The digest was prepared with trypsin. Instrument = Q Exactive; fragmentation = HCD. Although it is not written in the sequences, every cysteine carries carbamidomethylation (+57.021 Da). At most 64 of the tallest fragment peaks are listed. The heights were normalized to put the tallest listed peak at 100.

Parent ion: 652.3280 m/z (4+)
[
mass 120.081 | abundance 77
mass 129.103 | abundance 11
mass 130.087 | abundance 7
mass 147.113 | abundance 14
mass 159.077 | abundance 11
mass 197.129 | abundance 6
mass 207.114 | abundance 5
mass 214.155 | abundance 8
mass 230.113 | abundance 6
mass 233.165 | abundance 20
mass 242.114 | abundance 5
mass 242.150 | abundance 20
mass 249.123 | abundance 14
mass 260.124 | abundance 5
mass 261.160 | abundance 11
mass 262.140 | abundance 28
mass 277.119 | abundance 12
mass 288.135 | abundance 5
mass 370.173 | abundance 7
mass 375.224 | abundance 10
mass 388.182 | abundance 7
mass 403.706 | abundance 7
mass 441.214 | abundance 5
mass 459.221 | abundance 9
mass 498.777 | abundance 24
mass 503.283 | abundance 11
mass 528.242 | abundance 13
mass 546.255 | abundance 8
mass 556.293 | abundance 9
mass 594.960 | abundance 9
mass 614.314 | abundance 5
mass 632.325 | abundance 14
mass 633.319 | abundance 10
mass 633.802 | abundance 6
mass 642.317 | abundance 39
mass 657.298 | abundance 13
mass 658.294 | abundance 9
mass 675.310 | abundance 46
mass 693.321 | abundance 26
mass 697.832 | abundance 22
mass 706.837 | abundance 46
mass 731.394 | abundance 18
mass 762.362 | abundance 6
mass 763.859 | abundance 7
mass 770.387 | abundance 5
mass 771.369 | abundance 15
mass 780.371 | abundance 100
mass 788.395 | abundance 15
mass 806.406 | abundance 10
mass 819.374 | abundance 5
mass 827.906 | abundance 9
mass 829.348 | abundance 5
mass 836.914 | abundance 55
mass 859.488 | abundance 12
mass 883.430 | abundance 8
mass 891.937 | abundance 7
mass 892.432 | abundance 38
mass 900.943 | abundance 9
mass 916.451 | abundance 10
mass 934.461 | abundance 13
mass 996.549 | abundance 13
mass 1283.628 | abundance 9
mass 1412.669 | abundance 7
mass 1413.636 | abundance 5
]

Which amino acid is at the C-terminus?
K, lysine.

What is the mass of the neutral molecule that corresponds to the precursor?
2605.283 Da, where the mass equals 4 times (m/z − 1.00728).

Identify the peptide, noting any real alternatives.
1. TGTQASFLQLFEGDDHKVEQLDK: 0.99

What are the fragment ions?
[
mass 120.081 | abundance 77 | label imm(F)
mass 129.103 | abundance 11 | label y1-H2O
mass 130.087 | abundance 7 | label y1-NH3
mass 147.113 | abundance 14 | label y1
mass 159.077 | abundance 11 | label b2
mass 197.129 | abundance 6 | label unassigned
mass 207.114 | abundance 5 | label unassigned
mass 214.155 | abundance 8 | label internal LQ-CO
mass 230.113 | abundance 6 | label internal TQ
mass 233.165 | abundance 20 | label internal FL-CO
mass 242.114 | abundance 5 | label b3-H2O
mass 242.150 | abundance 20 | label internal LQ
mass 249.123 | abundance 14 | label internal FE-CO
mass 260.124 | abundance 5 | label b3
mass 261.160 | abundance 11 | label internal FL
mass 262.140 | abundance 28 | label y2
mass 277.119 | abundance 12 | label internal FE
mass 288.135 | abundance 5 | label unassigned
mass 370.173 | abundance 7 | label b4-H2O
mass 375.224 | abundance 10 | label y3
mass 388.182 | abundance 7 | label b4
mass 403.706 | abundance 7 | label unassigned
mass 441.214 | abundance 5 | label b5-H2O
mass 459.221 | abundance 9 | label b5
mass 498.777 | abundance 24 | label y8++
mass 503.283 | abundance 11 | label y4
mass 528.242 | abundance 13 | label b6-H2O
mass 546.255 | abundance 8 | label b6
mass 556.293 | abundance 9 | label y9++
mass 594.960 | abundance 9 | label unassigned
mass 614.314 | abundance 5 | label y5-H2O
mass 632.325 | abundance 14 | label y5
mass 633.319 | abundance 10 | label unassigned
mass 633.802 | abundance 6 | label y11-NH3++
mass 642.317 | abundance 39 | label y11++
mass 657.298 | abundance 13 | label unassigned
mass 658.294 | abundance 9 | label unassigned
mass 675.310 | abundance 46 | label b7-H2O
mass 693.321 | abundance 26 | label b7
mass 697.832 | abundance 22 | label y12-H2O++
mass 706.837 | abundance 46 | label y12++
mass 731.394 | abundance 18 | label y6
mass 762.362 | abundance 6 | label unassigned
mass 763.859 | abundance 7 | label unassigned
mass 770.387 | abundance 5 | label unassigned
mass 771.369 | abundance 15 | label y13-H2O++
mass 780.371 | abundance 100 | label y13++
mass 788.395 | abundance 15 | label b8-H2O
mass 806.406 | abundance 10 | label b8
mass 819.374 | abundance 5 | label unassigned
mass 827.906 | abundance 9 | label y14-H2O++
mass 829.348 | abundance 5 | label unassigned
mass 836.914 | abundance 55 | label y14++
mass 859.488 | abundance 12 | label y7
mass 883.430 | abundance 8 | label unassigned
mass 891.937 | abundance 7 | label y15-H2O++
mass 892.432 | abundance 38 | label y15-NH3++
mass 900.943 | abundance 9 | label y15++
mass 916.451 | abundance 10 | label b9-H2O
mass 934.461 | abundance 13 | label b9
mass 996.549 | abundance 13 | label y8
mass 1283.628 | abundance 9 | label y11
mass 1412.669 | abundance 7 | label y12
mass 1413.636 | abundance 5 | label unassigned
]

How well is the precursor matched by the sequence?
By calculation the m/z is 652.3238, which means an error of +6.5 ppm.